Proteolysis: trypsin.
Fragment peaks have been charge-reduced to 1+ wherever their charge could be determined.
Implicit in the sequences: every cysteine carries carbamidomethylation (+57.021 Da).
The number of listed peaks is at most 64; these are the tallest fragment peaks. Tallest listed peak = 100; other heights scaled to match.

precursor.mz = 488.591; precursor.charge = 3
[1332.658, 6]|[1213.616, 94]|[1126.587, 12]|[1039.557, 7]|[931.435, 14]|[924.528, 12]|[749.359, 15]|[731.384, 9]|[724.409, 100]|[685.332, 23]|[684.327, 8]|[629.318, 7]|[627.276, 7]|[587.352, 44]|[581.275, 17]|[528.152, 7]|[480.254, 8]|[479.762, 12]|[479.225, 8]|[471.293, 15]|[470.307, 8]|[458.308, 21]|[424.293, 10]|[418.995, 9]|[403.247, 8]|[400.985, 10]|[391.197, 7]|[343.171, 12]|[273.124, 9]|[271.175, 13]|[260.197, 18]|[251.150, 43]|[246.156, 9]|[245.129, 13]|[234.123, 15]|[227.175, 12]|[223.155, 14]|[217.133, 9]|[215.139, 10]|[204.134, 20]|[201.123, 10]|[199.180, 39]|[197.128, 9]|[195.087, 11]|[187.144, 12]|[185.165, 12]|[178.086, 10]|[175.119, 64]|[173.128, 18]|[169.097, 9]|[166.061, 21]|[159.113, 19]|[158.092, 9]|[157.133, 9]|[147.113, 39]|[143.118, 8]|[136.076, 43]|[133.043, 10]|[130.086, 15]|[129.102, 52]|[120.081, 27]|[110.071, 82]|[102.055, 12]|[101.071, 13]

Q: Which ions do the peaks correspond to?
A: 102.055: Imm-E; 110.071: Imm-H; 158.092: y(1)-17; 173.128: int. TV-28; 175.119: y(1); 201.123: int. TV; 223.155: a(2); 246.156: y(2); 251.150: b(2); 458.308: y(4); 587.352: y(5); 724.409: y(6); 924.528: y(8); 1039.557: y(9); 1126.587: y(10); 1213.616: y(11); 1332.658: y(12)-18

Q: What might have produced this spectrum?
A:
  LHSSDTVHEIVAR | 0.99

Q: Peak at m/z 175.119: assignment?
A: That peak, m/z 175.119, is y(1): the last residue (R), charge 1+.

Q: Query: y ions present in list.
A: y1, y2, y4, y5, y6, y8, y9, y10 and y11.

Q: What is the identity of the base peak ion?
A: m/z 724.409: y(6), the last 6 residues (HEIVAR), charge 1+.